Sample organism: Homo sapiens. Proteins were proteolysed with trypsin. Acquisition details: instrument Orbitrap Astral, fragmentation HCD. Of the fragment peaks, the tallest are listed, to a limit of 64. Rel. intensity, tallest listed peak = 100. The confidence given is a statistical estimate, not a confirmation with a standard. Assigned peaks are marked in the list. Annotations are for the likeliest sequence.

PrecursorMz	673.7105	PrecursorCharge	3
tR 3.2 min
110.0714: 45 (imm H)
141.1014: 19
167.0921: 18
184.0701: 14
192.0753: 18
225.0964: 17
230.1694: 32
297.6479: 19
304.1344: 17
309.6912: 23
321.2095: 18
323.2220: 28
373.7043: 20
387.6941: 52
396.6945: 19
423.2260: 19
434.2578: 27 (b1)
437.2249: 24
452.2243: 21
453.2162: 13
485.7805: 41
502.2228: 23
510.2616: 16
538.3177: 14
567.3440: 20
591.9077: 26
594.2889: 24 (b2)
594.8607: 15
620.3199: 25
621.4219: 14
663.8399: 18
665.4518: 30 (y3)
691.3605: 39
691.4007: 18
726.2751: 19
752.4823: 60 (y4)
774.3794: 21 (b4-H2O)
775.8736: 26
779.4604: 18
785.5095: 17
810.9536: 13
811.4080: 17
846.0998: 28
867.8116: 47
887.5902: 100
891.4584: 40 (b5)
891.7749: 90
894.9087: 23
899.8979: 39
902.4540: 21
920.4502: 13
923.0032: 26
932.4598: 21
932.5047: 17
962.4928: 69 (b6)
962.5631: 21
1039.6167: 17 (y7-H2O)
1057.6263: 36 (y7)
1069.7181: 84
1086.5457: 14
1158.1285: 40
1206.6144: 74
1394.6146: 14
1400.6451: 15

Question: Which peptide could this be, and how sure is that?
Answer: [TMTpro]-EC[Carbamidomethyl]PTVAPAHSLTK[TMTpro], 0.99

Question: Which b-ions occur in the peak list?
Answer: b1, b2, b5 and b6.